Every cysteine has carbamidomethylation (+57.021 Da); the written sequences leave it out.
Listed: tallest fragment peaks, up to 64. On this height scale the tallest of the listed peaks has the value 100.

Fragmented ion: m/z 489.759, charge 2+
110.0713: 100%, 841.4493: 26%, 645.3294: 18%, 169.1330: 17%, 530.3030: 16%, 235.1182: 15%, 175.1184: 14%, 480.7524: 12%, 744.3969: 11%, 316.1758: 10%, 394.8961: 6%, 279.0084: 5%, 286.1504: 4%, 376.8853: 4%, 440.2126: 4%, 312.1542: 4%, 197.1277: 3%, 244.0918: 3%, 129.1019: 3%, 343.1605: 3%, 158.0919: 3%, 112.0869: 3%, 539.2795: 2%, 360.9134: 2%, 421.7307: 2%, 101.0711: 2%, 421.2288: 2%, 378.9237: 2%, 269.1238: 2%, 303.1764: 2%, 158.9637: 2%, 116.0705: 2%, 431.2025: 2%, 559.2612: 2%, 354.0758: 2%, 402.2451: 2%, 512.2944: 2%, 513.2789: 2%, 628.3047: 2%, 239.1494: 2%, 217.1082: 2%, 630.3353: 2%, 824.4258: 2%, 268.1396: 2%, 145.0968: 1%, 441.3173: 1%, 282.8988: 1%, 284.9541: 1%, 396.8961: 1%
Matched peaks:
175.1184 → y1
303.1764 → y2
402.2451 → y3
530.3030 → y4
645.3294 → y5
744.3969 → y6
841.4493 → y7
421.2288 → y7++
235.1182 → b2
158.0919 → y1-NH3
286.1504 → y2-NH3
512.2944 → y4-H2O
513.2789 → y4-NH3
628.3047 → y5-NH3
824.4258 → y7-NH3
217.1082 → b2-H2O
316.1758 → b3-H2O
431.2025 → b4-H2O
559.2612 → b5-H2O
480.7524 → p-H2O++
169.1330 → internal PV-CO
197.1277 → internal PV
244.0918 → internal DQ
312.1542 → internal PVD
343.1605 → internal VDQ
440.2126 → internal PVDQ
539.2795 → internal PVDQV
101.0711 → imm. Q
110.0713 → imm. H
112.0869 → imm. R-NH3
421.7307 → y7++ isotope
Likeliest peptide: HPVDQVQR - 99%
Modified residues: none; Share of listed intensity explained: 87%; Cleavages seen: 7 of 7; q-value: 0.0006; Protein match: Haptoglobin (Hp, P06866); Protein positions: 95-102; Taxon: Rattus norvegicus; Order not fixed by the main ion series: none

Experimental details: The biological source of the sample is Rattus norvegicus. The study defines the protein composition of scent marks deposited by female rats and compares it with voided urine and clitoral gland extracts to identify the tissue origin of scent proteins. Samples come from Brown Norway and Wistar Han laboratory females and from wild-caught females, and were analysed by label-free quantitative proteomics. Recorded for this sample: method: nanoLC-MS/MS, data-dependent acquisition, label-free. The proteins underwent trypsin digestion.